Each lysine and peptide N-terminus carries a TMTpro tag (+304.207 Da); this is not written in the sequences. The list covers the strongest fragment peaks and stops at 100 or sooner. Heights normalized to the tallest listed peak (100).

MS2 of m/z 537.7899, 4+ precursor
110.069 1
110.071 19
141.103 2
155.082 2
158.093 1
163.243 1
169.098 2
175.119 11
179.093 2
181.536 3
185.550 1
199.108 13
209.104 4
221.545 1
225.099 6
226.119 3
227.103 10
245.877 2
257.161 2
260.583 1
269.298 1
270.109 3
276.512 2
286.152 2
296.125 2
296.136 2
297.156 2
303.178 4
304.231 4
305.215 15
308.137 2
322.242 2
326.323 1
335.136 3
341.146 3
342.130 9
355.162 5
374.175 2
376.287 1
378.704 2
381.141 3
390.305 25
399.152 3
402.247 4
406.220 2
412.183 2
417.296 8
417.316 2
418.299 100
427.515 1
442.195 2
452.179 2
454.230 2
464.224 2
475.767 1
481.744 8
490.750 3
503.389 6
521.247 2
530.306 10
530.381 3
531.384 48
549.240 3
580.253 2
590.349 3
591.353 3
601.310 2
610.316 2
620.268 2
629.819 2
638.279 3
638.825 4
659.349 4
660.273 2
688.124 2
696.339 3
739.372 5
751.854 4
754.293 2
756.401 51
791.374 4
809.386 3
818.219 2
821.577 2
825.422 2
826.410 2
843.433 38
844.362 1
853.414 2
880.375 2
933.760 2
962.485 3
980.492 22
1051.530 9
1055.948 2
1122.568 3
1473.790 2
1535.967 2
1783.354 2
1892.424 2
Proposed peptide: LIPEDGPAAHSPEQVQR 0.99
Mods: only the fixed ones
Theoretical neutral mass: 2147.1296 Da
Error: +0.4 ppm
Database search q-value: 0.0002
Organism: Mus musculus
Order not shown by the fragments: P3-E4
Peak assignments: [(175.12, "y1"), (303.18, "y2"), (402.25, "y3"), (530.31, "y4"), (659.35, "y5"), (756.40, "y6"), (378.70, "y6^2"), (843.43, "y7"), (980.49, "y8"), (490.75, "y8^2"), (1051.53, "y9"), (1122.57, "y10"), (610.32, "y11^2"), (638.83, "y12^2"), (696.34, "y13^2"), (809.39, "y15^2"), (418.30, "b1"), (531.38, "b2"), (158.09, "y1-NH3"), (286.15, "y2-NH3"), (739.37, "y6-NH3"), (825.42, "y7-H2O"), (826.41, "y7-NH3"), (962.49, "y8-H2O"), (481.74, "y8-H2O^2"), (601.31, "y11-H2O^2"), (629.82, "y12-H2O^2"), (751.85, "y14-H2O^2"), (390.31, "a1"), (503.39, "a2"), (141.10, "internal-PA-CO"), (155.08, "internal-GP"), (169.10, "internal-PA"), (199.11, "internal-PE-CO"), (209.10, "internal-AH"), (225.10, "internal-HS"), (226.12, "internal-GPA"), (227.10, "internal-PE"), (270.11, "internal-DGP"), (296.14, "internal-AHS"), (297.16, "internal-GPAA"), (341.15, "internal-DGPA"), (342.13, "internal-PED"), (355.16, "internal-PEQ"), (399.15, "internal-PEDG"), (442.20, "internal-SPEQ"), (454.23, "internal-PEQV"), (464.22, "internal-PAAHS"), (110.07, "H immonium"), (305.22, "whole tag")]

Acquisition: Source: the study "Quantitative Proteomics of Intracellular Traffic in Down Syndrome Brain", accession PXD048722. The analysed material came from Mus musculus. Conditions of this sample: strain: Ts65Dn x B6C3F1 offspring; material: cerebral cortex synaptic fraction; extract: Triton-insoluble synaptic fraction. Cleaved with trypsin. MS used: Orbitrap Fusion.